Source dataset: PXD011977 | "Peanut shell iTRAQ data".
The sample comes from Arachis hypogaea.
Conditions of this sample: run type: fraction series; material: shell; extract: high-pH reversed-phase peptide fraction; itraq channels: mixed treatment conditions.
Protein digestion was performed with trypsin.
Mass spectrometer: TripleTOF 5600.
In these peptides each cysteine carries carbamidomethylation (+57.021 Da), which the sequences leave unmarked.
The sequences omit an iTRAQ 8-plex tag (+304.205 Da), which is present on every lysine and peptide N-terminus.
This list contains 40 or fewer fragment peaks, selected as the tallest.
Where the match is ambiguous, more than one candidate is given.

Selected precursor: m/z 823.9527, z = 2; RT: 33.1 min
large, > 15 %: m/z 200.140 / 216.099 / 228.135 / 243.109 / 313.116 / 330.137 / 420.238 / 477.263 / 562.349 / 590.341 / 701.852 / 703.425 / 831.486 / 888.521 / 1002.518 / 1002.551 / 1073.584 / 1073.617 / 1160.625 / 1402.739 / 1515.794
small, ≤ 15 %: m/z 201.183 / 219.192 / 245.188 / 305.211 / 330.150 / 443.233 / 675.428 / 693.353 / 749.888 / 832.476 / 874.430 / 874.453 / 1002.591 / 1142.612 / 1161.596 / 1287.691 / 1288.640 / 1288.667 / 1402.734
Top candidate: DGLLQGNASQNLI 0.99
Modifications: only the fixed ones | Molecular formula: C63[13C]7H119N20[15N]O24 | Explained intensity: 76% | Backbone bonds with an ion: 12 of 12 | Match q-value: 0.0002 | Stretches of unproven order: none
Assignments:
- y_2, 245.188
- b_1, 420.238
- b_2, 477.263
- b_3, 590.341
- b_4, 703.425
- b_5, 831.486
- b_6, 888.521
- b_7, 1002.551
- b_8, 1073.584
- b_9, 1160.625
- b_10, 1288.667
- b_11, 1402.734
- b_12, 1515.794
- b_9-18, 1142.612
- a_3, 562.349
- NL-28 internal, 200.140
- SQ internal, 216.099
- NL internal, 228.135
- QN internal, 243.109
- SQN internal, 330.137
- tag ion, 305.211